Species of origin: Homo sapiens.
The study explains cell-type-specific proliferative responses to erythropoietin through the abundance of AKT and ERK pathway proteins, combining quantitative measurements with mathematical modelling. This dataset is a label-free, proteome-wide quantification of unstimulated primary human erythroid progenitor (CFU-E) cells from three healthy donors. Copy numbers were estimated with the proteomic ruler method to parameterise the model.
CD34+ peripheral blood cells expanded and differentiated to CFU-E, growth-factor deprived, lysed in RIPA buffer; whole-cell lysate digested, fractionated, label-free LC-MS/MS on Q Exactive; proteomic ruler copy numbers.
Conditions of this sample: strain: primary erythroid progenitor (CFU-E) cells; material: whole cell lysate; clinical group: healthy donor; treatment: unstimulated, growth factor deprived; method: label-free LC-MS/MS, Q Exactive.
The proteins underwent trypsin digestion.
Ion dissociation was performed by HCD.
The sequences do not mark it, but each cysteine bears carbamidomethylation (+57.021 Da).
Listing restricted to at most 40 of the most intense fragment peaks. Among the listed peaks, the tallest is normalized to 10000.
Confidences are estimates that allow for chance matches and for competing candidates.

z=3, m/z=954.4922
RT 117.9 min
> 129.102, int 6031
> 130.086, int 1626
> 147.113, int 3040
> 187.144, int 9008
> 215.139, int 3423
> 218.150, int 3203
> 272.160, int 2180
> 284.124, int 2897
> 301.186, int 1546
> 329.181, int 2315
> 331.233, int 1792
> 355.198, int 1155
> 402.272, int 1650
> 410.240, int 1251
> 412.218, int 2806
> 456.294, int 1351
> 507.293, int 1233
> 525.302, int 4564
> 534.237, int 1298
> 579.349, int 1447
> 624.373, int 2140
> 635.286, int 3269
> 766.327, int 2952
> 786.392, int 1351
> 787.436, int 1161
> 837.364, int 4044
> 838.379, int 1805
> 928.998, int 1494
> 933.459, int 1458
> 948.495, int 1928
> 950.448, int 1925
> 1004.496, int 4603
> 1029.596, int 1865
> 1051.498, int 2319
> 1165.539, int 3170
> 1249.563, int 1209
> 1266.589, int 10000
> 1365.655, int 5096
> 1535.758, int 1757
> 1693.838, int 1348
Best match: KLGNNCVFAPADVTSEKDVQTALALAK isolated at M+1
Posterior probability: 0.90
Theoretical neutral mass: 2859.4800 Da
Intensity explained: 35%
Bond coverage: 10 of 26
Protein: 3-hydroxyacyl-CoA dehydrogenase type-2 (HSD17B10, Q99714)
Protein positions: 53-79
Organism: Homo sapiens
What each peak is: 129.102 -> y1-H2O, 1004.496 -> b9, 218.150 -> y2, 147.113 -> y1, 284.124 -> internal-PAD, 329.181 -> internal-VQT, 948.495 -> p-NH3 3+, 1029.596 -> y10, 331.233 -> y3, 402.272 -> y4, 130.086 -> y1-NH3, 928.998 -> y18 2+, 933.459 -> b8, 579.349 -> y11 2+, 786.392 -> b7, 787.436 -> y15 2+